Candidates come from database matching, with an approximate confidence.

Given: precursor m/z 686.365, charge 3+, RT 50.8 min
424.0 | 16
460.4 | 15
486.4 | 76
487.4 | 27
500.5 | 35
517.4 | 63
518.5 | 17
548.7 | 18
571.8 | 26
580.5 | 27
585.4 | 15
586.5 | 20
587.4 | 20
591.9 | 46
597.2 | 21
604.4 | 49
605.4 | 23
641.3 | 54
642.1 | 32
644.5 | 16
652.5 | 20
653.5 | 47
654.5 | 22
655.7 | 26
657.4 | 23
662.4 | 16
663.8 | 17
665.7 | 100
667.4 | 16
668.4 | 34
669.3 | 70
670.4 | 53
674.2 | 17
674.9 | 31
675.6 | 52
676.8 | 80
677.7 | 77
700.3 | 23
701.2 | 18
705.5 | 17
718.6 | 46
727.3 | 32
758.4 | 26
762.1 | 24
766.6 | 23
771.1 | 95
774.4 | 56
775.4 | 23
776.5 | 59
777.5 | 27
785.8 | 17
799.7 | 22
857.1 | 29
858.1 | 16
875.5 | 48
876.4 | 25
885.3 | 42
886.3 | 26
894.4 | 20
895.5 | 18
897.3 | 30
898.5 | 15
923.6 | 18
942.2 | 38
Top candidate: VLVGKVDADPGMVTASGDGLR (firm)
Elemental formula: C87H149N25O30S
Cleavages seen: 9 of 20
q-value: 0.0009
Precursor neutral mass: 2056.073 Da
Matched peaks: 460.4 [y4] | 517.4 [y5] | 518.5 [y5 isotope] | 591.9 [b12²⁺] | 604.4 [y6] | 605.4 [y6 isotope] | 641.3 [b13²⁺] | 657.4 [y7-H2O] | 674.2 [y14²⁺] | 675.6 [y7] | 758.4 [y8-H2O] | 771.1 [b16²⁺] | 776.5 [y8] | 777.5 [y8 isotope] | 799.7 [b17²⁺] | 857.1 [b18²⁺] | 875.5 [y9] | 876.4 [y9 isotope] | 942.2 [b20²⁺]

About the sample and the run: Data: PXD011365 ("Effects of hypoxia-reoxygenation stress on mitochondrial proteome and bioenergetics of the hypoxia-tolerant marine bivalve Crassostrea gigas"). The sample originates from Magallana gigas. Experimental condition: material: gill mitochondria. Cleavage enzyme: trypsin. Fragmentation: CID. Fragment tolerance: 0.5 m/z.